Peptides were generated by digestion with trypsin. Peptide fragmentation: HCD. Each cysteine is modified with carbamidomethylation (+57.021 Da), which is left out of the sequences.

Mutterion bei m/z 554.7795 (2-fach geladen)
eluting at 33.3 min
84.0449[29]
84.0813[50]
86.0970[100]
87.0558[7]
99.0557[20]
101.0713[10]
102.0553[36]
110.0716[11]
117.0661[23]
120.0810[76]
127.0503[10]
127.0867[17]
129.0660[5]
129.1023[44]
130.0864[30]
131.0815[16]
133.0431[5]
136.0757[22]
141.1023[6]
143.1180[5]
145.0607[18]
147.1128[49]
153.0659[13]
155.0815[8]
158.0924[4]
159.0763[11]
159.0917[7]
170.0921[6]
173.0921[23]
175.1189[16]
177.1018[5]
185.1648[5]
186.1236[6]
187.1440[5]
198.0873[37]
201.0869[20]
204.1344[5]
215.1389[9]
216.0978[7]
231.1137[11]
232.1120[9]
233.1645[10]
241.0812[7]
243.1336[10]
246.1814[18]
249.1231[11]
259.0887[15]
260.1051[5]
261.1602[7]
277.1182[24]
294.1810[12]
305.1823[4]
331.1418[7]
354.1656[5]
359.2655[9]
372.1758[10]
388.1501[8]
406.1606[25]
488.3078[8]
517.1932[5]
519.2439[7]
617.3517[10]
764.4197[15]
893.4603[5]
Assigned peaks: y1 +K 147.1128; y2 +V 246.1814; y3 +L 359.2655; y4 +E 488.3078; y5 +E 617.3517; y6 +F 764.4197; y7 +E 893.4603; b2 +GS 145.0607; b3 +A 216.0978; y1-H2O 129.1023; y1-NH3 130.0864; b2-H2O 127.0503; b3-H2O 198.0873; a2 117.0661; int(SA-CO) 131.0815; int(SA) 159.0763; int(AE-CO) 173.0921; int(AE) 201.0869; int(EL-CO) 215.1389; int(EL) 243.1336; int(EF-CO) 249.1231; int(EF) 277.1182; int(EEL-H2O) 354.1656; int(EEL) 372.1758; int(EFE-H2O) 388.1501; int(EFE) 406.1606; int(FEEL) 519.2439; E-H2O immonium 84.0449; K-NH3 immonium 84.0813; L/I immonium 86.0970; E immonium 102.0553; F immonium 120.0810
Putative IDs:
  GSAEFEELVK (high, 99%)
Modifications: none
Calculated monoisotopic mass: 1107.5448 Da
Precursor mass error: -0.3 ppm
Explained intensity: 73%
Bond coverage: 8 of 9
Precursor neutral mass: 1107.544 Da
Order not fixed by the main ion series: G1-S2